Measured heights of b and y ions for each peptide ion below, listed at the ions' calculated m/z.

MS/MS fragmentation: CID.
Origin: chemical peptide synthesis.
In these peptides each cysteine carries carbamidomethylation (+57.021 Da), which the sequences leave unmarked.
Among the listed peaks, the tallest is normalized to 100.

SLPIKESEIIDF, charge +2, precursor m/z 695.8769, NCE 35
281.113 13 y2
394.197 5 y3
411.260 1 b4
499.282 5 b9(2+)
507.281 4 y4
547.292 1 y9(2+)
555.824 8 b10(2+)
595.819 100 y10(2+)
613.337 10 b11(2+)
636.324 3 y5
668.398 1 b6
755.430 6 b7
852.399 2 y7
884.472 11 b8
980.494 4 y8
997.556 22 b9
1110.641 30 b10
1190.630 10 y10
1225.667 3 b11

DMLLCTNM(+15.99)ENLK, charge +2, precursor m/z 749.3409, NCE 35
247.075 15 b2
260.197 3 y2
360.159 37 b3
374.240 5 y3
473.243 23 b4
503.282 8 y4
513.223 8 y8(2+)
569.765 29 y9(2+)
626.307 41 y10(2+)
633.273 13 b5
650.318 7 y5
691.827 2 y11(2+)
734.321 6 b6
764.361 18 y6
848.364 5 b7
865.408 41 y7
995.399 6 b8
1025.439 100 y8
1124.442 5 b9
1138.523 33 y9
1238.485 5 b10
1251.607 3 y10
1351.569 13 b11

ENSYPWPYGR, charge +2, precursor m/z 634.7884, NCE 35
232.140 2 y2
244.093 2 b2
331.125 2 b3
388.198 9 y6(2+)
395.204 2 y3
469.730 4 y7(2+)
492.257 53 y4
494.188 10 b4
513.246 2 y8(2+)
570.267 3 y9(2+)
591.241 2 b5
678.336 6 y5
775.389 100 y6
777.320 8 b6
938.452 5 y7
1025.484 7 y8

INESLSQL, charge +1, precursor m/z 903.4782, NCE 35
260.160 1 y2
347.193 5 y3
357.177 4 b3
444.209 14 b4
460.277 6 y4
547.309 10 y5
557.293 40 b5
644.325 15 b6
676.351 18 y6
772.384 100 b7
790.394 11 y7

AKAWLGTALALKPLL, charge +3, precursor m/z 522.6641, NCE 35
200.139 2 b2
271.176 3 b3
292.213 2 y5(2+)
327.731 13 y6(2+)
342.239 15 y3
384.273 15 y7(2+)
400.227 11 b8(2+)
419.792 3 y8(2+)
456.769 33 b9(2+)
457.256 23 b4
470.334 39 y4
492.287 38 b10(2+)
498.826 4 y10(2+)
548.829 28 b11(2+)
555.368 1 y11(2+)
570.340 4 b5
583.418 82 y5
612.877 37 b12(2+)
627.361 2 b6
654.455 63 y6
661.403 3 b13(2+)
717.945 100 b14(2+)
728.409 4 b7
747.974 2 y14(2+)
767.539 13 y7
799.446 19 b8
838.576 1 y8
912.530 10 b9
983.567 3 b10
1096.651 4 b11

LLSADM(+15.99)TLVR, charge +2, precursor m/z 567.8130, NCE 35
175.119 3 y1
227.175 17 b2
274.187 6 y2
314.207 4 b3
375.694 2 y6(2+)
385.245 2 b4
387.271 3 y3
454.729 24 y8(2+)
488.319 6 y4
500.271 5 b5
511.271 15 y9(2+)
635.354 6 y5
647.307 3 b6
748.355 1 b7
750.381 17 y6
821.419 11 y7
861.439 3 b8
908.451 100 y8
960.507 5 b9
1021.535 1 y9

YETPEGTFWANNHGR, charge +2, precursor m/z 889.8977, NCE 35
293.113 2 b2
369.199 3 y3
394.161 3 b3
483.242 4 y4
580.273 8 y10(2+)
597.285 12 y5
620.256 2 b5
644.794 2 y11(2+)
668.322 23 y6
677.278 1 b6
693.321 100 y12(2+)
743.845 53 y13(2+)
778.325 2 b7
808.366 2 y14(2+)
854.402 27 y7
925.394 3 b8
1001.470 21 y8
1102.518 9 y9
1111.473 4 b9
1159.539 22 y10
1182.510 3 b10
1288.582 3 y11
1296.553 1 b11
1385.635 19 y12
1410.596 1 b12
1486.682 3 y13
1547.655 5 b13
1604.676 3 b14

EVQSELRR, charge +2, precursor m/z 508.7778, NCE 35
175.119 24 y1
331.220 14 y2
357.177 3 b3
394.722 11 y6(2+)
421.722 3 b7(2+)
444.209 100 b4
573.251 8 b5
660.379 11 y5
686.336 5 b6
842.437 35 b7

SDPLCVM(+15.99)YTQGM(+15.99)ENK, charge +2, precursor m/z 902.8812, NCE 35
413.203 2 b4
537.234 1 y4
573.234 5 b5
594.255 8 y5
672.302 7 b6
696.783 4 y11(2+)
722.314 5 y6
753.325 3 y12(2+)
801.852 100 y13(2+)
819.338 8 b7
823.361 9 y7
859.365 1 y14(2+)
982.401 7 b8
986.425 11 y8
1083.448 5 b9
1133.460 17 y9
1211.507 6 b10
1232.529 11 y10
1268.529 1 b11
1392.559 11 y11
1415.564 2 b12
1544.607 1 b13

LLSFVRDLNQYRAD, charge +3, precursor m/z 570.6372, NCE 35
227.175 5 b2
524.246 3 y4
575.784 1 y9(2+)
593.833 1 b10(2+)
625.318 5 y10(2+)
652.305 2 y5
698.852 3 y11(2+)
742.368 100 y12(2+)
766.348 2 y6
798.910 3 y13(2+)